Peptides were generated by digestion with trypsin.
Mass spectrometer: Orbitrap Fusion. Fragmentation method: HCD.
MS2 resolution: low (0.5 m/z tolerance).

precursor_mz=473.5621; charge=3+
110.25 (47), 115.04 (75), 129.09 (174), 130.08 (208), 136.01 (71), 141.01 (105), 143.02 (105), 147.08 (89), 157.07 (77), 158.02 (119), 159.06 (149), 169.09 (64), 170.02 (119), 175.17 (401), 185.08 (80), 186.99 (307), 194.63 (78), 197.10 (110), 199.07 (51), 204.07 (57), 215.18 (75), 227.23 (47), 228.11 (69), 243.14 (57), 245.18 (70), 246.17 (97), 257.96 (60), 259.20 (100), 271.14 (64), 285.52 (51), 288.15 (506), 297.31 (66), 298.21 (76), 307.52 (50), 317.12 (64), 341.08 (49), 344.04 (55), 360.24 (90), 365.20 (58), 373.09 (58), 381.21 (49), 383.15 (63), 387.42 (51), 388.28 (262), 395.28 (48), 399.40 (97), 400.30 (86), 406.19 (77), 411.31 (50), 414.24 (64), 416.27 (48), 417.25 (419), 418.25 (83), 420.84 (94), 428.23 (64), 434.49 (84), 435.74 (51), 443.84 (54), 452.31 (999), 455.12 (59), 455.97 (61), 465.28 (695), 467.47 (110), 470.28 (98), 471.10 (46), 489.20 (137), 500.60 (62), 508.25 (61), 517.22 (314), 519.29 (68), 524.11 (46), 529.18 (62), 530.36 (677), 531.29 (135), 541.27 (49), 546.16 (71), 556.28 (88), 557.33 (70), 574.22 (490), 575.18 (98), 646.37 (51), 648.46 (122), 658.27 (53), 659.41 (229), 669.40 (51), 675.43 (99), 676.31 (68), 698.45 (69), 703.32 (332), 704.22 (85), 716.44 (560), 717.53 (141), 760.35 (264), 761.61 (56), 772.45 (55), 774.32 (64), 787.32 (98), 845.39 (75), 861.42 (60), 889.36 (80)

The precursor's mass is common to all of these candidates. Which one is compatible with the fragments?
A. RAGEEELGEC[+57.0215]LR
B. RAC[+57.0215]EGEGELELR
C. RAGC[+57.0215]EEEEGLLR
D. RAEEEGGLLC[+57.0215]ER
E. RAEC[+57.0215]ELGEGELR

B fits best.

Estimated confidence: firm
Peak labels:
mz,ion
175.17,y1
288.15,y2
417.25,y3
530.36,y4
659.41,y5
716.44,y6
845.39,y7
228.11,b2
388.28,b3
517.22,b4
259.20,b4^2
574.22,b5
703.32,b6
760.35,b7
889.36,b8
556.28,b5-H2O
129.09,a1
360.24,a3
418.25,y3 iso1
531.29,y4 iso1
575.18,b5 iso1
704.22,b6 iso1
717.53,y6 iso1